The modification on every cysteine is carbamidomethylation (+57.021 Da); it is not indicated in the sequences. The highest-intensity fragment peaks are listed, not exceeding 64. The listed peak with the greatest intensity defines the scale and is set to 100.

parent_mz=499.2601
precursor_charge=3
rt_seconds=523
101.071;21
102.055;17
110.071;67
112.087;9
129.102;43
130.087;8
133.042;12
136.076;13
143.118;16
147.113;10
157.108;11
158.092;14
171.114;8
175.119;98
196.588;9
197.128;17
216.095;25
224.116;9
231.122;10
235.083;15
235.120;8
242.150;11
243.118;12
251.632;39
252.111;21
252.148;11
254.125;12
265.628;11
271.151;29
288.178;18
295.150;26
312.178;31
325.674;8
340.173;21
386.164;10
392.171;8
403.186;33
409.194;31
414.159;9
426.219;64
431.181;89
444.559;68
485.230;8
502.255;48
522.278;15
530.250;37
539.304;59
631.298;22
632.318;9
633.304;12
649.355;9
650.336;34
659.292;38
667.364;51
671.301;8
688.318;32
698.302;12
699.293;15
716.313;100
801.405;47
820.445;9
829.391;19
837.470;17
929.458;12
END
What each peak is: 101.071 immonium Q | 102.055 immonium E | 110.071 immonium H | 112.087 immonium R-NH3 | 133.042 immonium C(cam) | 143.118 internal GL-CO | 157.108 y1-H2O | 158.092 y1-NH3 | 171.114 internal GL | 175.119 y1 | 216.095 b3++ | 224.116 internal NH-CO | 242.150 internal LQ | 252.111 internal NH | 254.125 b2-NH3 | 265.628 b4++ | 271.151 b2 | 295.150 y2-NH3 | 312.178 y2 | 325.674 y5-NH3++ | 403.186 a3 | 409.194 y3-NH3 | 414.159 b3-NH3 | 426.219 y3 | 431.181 b3 | 502.255 a4 | 522.278 y4-NH3 | 530.250 b4 | 539.304 y4 | 631.298 a5 | 650.336 y5-NH3 | 659.292 b5 | 667.364 y5 | 688.318 a6 | 698.302 b6-H2O | 699.293 b6-NH3 | 716.313 b6 | 801.405 a7 | 820.445 y7-NH3 | 829.391 b7 | 837.470 y7
Best candidate: RNCVEGLQINHR
Assignment confidence: almost certain, 99%
Modified residues: only the fixed ones
Calculated monoisotopic mass: 1494.7474 Da
Precursor error: +7.4 ppm
Explained intensity: 77%
Backbone bonds with an ion: 10 of 11
Observed mass: 1494.758 Da
Peptide ends: one end was not made by the enzyme
Order not fixed by the main ion series: R1-N2

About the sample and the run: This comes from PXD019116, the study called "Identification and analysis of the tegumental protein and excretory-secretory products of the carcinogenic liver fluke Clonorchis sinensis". The study covers Rattus norvegicus and Clonorchis sinensis. Proteome characterisation of adult Clonorchis sinensis liver flukes, a carcinogenic parasite, to find excretory-secretory products, tegument proteins and outer surface proteins. Three fractions were each analysed once: 6-h culture supernatant, sequentially extracted tegument, and surface-biotinylated proteins purified by streptavidin. Sample conditions: time: adult stage. The peptides result from digestion with trypsin. Source instrument: LTQ Orbitrap Elite.